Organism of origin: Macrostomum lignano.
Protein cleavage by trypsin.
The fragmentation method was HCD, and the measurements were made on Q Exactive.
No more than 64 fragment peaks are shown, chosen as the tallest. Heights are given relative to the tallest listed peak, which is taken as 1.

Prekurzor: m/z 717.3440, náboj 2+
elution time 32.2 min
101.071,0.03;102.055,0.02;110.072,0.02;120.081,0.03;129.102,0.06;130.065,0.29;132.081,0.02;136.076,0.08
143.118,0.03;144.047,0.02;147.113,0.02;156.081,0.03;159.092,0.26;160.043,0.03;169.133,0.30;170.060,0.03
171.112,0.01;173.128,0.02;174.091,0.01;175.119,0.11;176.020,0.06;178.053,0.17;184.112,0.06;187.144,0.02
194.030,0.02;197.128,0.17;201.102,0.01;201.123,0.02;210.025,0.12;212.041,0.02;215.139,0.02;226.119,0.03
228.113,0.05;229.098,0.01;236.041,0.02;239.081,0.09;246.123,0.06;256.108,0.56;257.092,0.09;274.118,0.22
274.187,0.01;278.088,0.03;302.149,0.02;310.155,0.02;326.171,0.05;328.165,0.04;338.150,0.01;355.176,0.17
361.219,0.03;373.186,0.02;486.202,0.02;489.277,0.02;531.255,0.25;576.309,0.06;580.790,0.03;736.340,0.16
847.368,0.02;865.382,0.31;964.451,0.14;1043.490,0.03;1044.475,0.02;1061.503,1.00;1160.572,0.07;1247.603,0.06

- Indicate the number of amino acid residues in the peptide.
  It has 12 residues.

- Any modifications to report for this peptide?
  Yes, list carbamidomethylation on C7.

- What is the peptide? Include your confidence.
    WSVPVEC(cam)SQSVR | high, 99%

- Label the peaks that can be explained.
  y1+ 175.119, y2+ 274.187, y3+ 361.219, y4+ 489.277, y5+ 576.309, y6+ 736.340, y7+ 865.382, y8+ 964.451, y9+ 1061.503, y9++ 531.255, y10+ 1160.572, y10++ 580.790, y11+ 1247.603, b2+ 274.118, b3+ 373.186, y7-H2O+ 847.368, y9-H2O+ 1043.490, y9-NH3+ 1044.475, b2-H2O+ 256.108, b3-H2O+ 355.176, a2+ 246.123, internal VP-CO 169.133, internal VP 197.128, internal PVE 326.171, internal PVEC(cam) 486.202, imm(Q) 101.071, imm(E) 102.055, imm(W) 159.092

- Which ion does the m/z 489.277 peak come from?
  m/z 489.277 = y4+; the last 4 residues (QSVR), charge 1+.

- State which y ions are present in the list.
  y1, y2, y3, y4, y5, y6, y7, y8, y9, y10 and y11.

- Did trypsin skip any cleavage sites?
  Missed sites: 0.